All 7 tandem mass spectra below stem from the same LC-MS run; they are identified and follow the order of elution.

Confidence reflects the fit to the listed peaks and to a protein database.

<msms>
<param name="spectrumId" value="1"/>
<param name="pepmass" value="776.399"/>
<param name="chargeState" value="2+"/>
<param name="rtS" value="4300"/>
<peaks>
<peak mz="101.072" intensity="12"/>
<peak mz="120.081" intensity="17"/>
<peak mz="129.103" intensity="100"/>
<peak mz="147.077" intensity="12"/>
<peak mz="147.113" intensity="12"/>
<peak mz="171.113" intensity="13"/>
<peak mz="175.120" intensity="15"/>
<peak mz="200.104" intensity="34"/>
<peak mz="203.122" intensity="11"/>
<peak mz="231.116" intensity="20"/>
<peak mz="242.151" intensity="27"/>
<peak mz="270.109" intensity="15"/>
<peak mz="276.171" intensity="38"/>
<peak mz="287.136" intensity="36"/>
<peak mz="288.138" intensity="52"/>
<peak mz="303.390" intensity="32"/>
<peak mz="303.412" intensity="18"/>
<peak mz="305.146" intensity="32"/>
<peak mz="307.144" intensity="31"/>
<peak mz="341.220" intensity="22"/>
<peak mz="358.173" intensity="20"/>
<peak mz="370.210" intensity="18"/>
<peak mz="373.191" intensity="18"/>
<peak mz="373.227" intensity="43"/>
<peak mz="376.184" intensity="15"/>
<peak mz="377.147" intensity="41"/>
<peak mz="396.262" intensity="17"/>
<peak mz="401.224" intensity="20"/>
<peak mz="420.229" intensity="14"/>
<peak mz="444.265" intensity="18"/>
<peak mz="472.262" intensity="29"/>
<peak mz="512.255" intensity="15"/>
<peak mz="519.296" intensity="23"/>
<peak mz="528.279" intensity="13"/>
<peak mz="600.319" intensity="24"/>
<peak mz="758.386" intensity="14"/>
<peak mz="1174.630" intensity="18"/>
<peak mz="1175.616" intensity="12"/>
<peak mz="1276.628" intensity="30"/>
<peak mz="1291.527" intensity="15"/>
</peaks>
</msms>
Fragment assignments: 129.103 = y1-H2O, 276.171 = b2, 307.144 = y2, 1276.628 = y10, 120.081 = imm F, 420.229 = y3, 101.072 = imm Q, 147.113 = y1
Top hit: FKTQEEQLQLC[Carbamidomethyl]K (prob. 90%)
Monoisotopic mass: 1550.7763 Da
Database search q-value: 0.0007
Protein match: Malic enzyme (Men-b, E1JIZ4)
Taxon: Drosophila melanogaster

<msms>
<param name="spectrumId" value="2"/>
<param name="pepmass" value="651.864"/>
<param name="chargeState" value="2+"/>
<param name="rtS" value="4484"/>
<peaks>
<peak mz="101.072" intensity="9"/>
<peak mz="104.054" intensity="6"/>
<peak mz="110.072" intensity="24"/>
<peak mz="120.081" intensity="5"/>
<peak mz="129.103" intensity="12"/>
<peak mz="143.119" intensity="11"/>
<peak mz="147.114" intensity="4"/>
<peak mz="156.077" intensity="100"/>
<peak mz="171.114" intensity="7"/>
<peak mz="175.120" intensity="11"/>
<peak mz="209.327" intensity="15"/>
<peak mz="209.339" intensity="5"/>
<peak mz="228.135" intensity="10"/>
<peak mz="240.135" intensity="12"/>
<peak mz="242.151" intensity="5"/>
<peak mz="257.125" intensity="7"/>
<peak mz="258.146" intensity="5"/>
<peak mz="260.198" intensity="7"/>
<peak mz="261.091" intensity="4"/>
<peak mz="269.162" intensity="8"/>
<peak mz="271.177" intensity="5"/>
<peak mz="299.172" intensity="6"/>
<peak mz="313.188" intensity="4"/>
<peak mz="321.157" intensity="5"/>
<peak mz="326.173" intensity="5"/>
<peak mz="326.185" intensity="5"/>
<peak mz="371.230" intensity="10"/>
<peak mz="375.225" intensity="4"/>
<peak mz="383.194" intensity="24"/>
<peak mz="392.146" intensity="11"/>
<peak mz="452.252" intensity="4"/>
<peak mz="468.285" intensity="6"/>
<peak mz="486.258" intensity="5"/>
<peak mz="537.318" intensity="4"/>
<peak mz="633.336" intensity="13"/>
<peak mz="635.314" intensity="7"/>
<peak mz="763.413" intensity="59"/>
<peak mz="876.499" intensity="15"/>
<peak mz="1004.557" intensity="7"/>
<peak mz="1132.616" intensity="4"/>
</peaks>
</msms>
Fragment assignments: 763.413 = y6, 876.499 = y7, 129.103 = y1-H2O, 143.119 = a2, 228.135 = b3, 101.072 = imm Q, 257.125 = GAQ internal, 1004.557 = y8, 171.114 = b2, 299.172 = b4, 242.151 = LGA internal, 271.177 = a4, 313.188 = AQL internal, 147.114 = y1, 537.318 = y4, 1132.616 = y10
Top hit: GLGAQLPEAYRK (prob. 99%)
Monoisotopic mass: 1301.7092 Da
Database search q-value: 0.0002
Protein match: Large ribosomal subunit protein bL28m (mRpL28, Q9VMX0)
Taxon: Drosophila melanogaster

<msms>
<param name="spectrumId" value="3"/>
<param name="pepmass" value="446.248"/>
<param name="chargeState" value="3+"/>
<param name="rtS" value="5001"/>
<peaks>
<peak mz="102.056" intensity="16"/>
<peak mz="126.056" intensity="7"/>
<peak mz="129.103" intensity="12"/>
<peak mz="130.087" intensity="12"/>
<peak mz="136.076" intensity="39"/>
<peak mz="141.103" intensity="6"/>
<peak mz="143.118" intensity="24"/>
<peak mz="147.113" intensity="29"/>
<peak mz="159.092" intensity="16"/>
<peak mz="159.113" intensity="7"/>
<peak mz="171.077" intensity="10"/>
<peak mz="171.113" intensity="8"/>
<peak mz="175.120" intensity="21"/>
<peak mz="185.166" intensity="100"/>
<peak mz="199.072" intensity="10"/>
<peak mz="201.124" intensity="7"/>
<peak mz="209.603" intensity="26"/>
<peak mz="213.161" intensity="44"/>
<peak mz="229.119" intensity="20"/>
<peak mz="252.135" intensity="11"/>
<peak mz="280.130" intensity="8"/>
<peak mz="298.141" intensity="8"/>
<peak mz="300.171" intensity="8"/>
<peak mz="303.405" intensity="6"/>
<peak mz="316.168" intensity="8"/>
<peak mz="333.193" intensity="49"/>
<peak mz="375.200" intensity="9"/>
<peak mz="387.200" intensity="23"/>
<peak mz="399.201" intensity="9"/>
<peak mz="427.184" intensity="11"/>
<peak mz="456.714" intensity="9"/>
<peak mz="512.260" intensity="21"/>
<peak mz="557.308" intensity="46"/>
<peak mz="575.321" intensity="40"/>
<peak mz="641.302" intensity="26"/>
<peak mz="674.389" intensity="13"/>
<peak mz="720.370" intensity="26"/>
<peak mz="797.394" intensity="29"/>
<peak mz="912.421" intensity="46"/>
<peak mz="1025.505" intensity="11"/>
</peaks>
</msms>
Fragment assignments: 185.166 = a2, 912.421 = y8, 213.161 = b2, 797.394 = y7, 641.302 = y5, 175.120 = y1, 512.260 = y4, 102.056 = imm E, 1025.505 = y9, 456.714 = y8++, 375.200 = y3, 399.201 = y7++
Top hit: VLVLDGVEHAER (prob. 99%)
Monoisotopic mass: 1335.7147 Da
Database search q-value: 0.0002
Protein match: von Willebrand factor A domain-containing protein 8 (c12.2, M9PHH0)
Taxon: Drosophila melanogaster

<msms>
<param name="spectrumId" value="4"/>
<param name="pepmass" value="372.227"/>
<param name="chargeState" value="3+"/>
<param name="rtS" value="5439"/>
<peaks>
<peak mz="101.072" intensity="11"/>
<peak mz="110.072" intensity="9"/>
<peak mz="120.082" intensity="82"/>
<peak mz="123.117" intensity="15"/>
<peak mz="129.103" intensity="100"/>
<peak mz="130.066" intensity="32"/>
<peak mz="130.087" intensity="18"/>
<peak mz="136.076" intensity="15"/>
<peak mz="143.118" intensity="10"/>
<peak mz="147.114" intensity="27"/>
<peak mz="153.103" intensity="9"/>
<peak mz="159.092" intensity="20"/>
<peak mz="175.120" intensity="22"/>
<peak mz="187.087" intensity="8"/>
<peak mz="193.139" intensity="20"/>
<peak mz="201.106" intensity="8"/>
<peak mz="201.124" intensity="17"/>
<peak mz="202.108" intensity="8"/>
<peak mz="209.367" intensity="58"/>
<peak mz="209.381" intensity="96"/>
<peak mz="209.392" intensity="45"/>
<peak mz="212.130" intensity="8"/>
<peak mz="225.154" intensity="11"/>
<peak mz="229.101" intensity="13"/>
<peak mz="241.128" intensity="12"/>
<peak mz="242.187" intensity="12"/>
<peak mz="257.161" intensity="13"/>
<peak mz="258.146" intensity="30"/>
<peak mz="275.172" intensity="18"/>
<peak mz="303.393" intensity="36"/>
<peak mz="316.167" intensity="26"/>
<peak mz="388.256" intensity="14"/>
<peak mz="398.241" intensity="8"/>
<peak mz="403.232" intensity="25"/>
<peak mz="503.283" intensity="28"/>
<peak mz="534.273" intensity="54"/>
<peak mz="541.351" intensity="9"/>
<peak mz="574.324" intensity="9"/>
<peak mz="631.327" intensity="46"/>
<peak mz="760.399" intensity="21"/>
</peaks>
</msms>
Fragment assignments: 129.103 = y1-H2O, 258.146 = y2-NH3, 503.283 = y4, 147.114 = y1, 760.399 = y6, 159.092 = imm W, 275.172 = y2, 130.087 = y1-NH3, 388.256 = y3, 257.161 = y2-H2O, 242.187 = b2, 101.072 = imm Q, 541.351 = b4, 574.324 = y5
Top hit: LKIWADIQK (prob. 99%)
Monoisotopic mass: 1113.6546 Da
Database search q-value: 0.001

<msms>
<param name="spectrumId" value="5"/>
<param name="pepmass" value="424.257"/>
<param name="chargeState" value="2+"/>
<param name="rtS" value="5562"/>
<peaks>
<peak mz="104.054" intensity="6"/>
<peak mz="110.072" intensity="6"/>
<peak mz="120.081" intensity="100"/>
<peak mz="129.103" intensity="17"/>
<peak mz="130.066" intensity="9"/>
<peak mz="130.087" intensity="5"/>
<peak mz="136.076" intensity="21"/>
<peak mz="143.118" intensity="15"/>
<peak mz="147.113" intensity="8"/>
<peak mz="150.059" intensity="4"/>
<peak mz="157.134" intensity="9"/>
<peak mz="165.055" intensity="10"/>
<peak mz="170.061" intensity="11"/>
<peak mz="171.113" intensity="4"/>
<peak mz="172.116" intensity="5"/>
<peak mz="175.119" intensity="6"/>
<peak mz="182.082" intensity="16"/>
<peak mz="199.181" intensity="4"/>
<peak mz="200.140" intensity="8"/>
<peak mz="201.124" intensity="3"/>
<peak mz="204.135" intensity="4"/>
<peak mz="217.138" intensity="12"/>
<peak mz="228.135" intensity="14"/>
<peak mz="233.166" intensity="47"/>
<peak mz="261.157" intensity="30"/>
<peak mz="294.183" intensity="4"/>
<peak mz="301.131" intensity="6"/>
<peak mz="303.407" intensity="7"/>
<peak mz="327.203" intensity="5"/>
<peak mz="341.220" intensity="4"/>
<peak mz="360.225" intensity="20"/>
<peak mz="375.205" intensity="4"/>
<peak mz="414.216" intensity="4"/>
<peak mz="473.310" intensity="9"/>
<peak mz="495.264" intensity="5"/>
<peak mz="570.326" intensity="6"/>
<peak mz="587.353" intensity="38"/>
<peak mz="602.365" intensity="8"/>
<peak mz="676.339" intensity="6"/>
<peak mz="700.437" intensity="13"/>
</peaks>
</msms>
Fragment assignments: 120.081 = imm F, 233.166 = a2, 587.353 = b5, 261.157 = b2, 360.225 = y4, 129.103 = y1-H2O, 228.135 = LN internal, 700.437 = y7, 473.310 = y5, 200.140 = LN-CO internal, 147.113 = y1, 570.326 = b5-NH3, 327.203 = NLV internal, 130.087 = y1-NH3, 375.205 = b3, 204.135 = y2, 341.220 = LNL internal, 294.183 = y6++
Top hit: FLNLVGGK (prob. 99%)
Monoisotopic mass: 846.4963 Da
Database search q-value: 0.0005
Protein match: rRNA methyltransferase 3, mitochondrial (CG14100, Q9VW14)
Taxon: Drosophila melanogaster

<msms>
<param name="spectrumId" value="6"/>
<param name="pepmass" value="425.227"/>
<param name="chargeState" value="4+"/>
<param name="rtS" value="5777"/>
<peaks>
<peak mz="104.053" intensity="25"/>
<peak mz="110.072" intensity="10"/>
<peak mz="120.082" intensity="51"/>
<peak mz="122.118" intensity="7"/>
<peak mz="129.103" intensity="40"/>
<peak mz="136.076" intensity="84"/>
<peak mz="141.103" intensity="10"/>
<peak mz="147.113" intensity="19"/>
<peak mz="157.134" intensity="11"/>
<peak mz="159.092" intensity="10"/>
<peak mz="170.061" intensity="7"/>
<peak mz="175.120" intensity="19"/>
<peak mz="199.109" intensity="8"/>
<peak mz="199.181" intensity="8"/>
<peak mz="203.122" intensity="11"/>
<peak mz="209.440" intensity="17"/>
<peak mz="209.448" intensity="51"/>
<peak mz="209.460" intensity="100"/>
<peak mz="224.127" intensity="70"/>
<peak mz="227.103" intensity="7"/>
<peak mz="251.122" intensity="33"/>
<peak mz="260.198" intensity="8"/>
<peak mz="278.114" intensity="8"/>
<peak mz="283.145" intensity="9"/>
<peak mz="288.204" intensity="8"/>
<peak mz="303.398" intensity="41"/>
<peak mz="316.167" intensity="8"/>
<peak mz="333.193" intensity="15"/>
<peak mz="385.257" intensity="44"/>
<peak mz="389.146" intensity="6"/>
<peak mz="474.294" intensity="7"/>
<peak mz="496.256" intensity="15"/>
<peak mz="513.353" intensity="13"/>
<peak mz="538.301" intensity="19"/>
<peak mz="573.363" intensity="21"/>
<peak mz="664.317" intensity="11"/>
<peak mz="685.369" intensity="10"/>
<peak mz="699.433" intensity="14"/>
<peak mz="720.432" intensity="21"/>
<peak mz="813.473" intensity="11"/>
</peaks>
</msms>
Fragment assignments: 136.076 = imm Y, 120.082 = imm F, 385.257 = y3, 175.120 = y1, 333.193 = b3, 496.256 = b4, 699.433 = y5, 513.353 = y4, 813.473 = y6, 159.092 = imm W, 288.204 = y2, 316.167 = b3-NH3
Top hit: KFGYPEYNWKPLR (prob. 99%)
Monoisotopic mass: 1696.8726 Da
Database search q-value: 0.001
Protein match: Large ribosomal subunit protein bL32m (mRpL32, Q9V9Z1)
Taxon: Drosophila melanogaster

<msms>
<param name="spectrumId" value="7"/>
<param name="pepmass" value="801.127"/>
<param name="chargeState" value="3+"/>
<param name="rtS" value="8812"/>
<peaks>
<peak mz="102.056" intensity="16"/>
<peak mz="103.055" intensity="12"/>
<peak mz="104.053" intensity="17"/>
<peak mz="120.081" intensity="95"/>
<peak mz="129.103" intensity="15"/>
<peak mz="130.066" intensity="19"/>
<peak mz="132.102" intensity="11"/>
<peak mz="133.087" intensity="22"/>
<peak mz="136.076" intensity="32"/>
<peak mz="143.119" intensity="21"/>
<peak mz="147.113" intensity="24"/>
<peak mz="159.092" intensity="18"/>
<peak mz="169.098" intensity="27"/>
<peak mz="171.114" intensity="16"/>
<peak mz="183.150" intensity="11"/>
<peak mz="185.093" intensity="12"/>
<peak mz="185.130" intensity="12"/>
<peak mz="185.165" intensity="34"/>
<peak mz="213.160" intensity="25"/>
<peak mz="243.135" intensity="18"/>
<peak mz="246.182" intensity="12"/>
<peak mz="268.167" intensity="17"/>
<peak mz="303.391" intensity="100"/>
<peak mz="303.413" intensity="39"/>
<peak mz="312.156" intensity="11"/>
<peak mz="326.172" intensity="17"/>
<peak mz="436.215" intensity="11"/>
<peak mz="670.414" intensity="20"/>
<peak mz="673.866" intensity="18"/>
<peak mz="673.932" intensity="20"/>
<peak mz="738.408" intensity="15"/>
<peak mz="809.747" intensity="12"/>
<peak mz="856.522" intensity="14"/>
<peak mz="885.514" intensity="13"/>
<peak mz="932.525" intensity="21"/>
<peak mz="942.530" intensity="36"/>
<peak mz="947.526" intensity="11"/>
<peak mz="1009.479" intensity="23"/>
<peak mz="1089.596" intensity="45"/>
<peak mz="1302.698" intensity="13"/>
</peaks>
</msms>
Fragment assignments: 120.081 = imm F, 1089.596 = y10, 942.530 = y9, 185.165 = a2, 213.160 = b2, 147.113 = y1, 670.414 = y6, 673.866 = y13++, 326.172 = PLD internal, 129.103 = y1-H2O, 856.522 = b9, 885.514 = y8, 246.182 = y2
Top hit: LVVGVFGAIAGAASVFGNTPLDVVK (prob. 90%)
Monoisotopic mass: 2400.3417 Da
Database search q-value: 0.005
Protein match: Citrate transport protein (sea, Q7KSQ0)
Taxon: Drosophila melanogaster

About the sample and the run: The origin of the sample is Drosophila melanogaster. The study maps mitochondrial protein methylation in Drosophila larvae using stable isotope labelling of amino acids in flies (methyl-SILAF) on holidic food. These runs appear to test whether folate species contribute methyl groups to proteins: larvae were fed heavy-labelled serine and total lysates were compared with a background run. Cleavage enzyme: trypsin. The experiment used HCD for fragmentation.